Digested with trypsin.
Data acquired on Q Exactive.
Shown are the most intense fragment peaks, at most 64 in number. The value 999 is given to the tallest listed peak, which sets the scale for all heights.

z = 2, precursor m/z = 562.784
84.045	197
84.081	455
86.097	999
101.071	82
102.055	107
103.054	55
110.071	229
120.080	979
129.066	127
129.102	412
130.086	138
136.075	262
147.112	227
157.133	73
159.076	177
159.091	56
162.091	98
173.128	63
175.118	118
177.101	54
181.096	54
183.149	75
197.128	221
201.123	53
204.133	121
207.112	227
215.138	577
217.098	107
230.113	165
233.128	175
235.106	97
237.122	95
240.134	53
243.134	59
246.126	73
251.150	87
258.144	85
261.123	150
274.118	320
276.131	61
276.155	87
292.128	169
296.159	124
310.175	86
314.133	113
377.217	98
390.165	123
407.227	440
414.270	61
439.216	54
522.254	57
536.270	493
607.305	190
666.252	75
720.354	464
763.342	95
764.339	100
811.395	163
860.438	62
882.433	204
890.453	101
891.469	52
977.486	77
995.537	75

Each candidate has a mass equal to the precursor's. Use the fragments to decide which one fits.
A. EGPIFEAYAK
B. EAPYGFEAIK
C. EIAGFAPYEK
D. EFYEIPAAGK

C
How many b and y ions match? 2 for A, 2 for B, 8 for C and 3 for D.

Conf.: 99%
Annotation:
E-H2O immonium 84.045
K-NH3 immonium 84.081
L/I immonium 86.097
int AG-CO 101.071
a1 102.055
F immonium 120.080
int AG 129.066
y1-H2O 129.102
y1-NH3 130.086
Y immonium 136.075
y1 147.112
a2 215.138
int PY-CO 233.128
b2 243.134
y2-H2O 258.144
int PY 261.123
int AGF 276.131
y2 276.155
b3-H2O 296.159
int PYE 390.165
y3 439.216
y4 536.270
y5 607.305
y7 811.395
y8 882.433
Looks chimeric with: FSGLPTDPYK (2+), giving b2 235.106, b3 292.128, y2 310.175, y3 407.227, y4 522.254, y6 720.354, y9 977.486